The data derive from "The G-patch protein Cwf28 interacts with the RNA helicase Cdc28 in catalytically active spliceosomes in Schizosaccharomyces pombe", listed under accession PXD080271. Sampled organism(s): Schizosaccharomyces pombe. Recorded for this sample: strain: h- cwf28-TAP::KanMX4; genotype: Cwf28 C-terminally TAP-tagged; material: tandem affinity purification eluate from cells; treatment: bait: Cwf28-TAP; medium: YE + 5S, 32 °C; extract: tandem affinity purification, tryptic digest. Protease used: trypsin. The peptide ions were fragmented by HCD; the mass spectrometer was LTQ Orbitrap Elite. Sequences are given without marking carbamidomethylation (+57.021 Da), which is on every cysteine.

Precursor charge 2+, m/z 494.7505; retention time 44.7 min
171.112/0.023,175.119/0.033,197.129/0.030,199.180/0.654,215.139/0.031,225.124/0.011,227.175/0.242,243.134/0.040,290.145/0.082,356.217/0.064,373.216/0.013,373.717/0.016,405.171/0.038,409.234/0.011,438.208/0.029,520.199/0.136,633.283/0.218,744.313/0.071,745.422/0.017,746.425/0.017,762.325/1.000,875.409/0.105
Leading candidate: LIEIDDDR
Assignment confidence: firm, 99%
PTMs: none; Calculated monoisotopic mass: 987.4873 Da; Precursor mass error: -0.9 ppm; Share of listed intensity explained: 96%; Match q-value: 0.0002; Precursor neutral mass: 987.486 Da
Peaks accounted for:
171.112/0.023 <?>,175.119/0.033 <y1>,197.129/0.030 <?>,199.180/0.654 <a2>,215.139/0.031 <int IE-CO>,225.124/0.011 <int IE-H2O>,227.175/0.242 <b2>,243.134/0.040 <int IE>,290.145/0.082 <y2>,356.217/0.064 <b3>,373.216/0.013 <?>,373.717/0.016 <?>,405.171/0.038 <y3>,409.234/0.011 <?>,438.208/0.029 <y7²⁺>,520.199/0.136 <y4>,633.283/0.218 <y5>,744.313/0.071 <y6-H2O>,745.422/0.017 <?>,746.425/0.017 <?>,762.325/1.000 <y6>,875.409/0.105 <y7>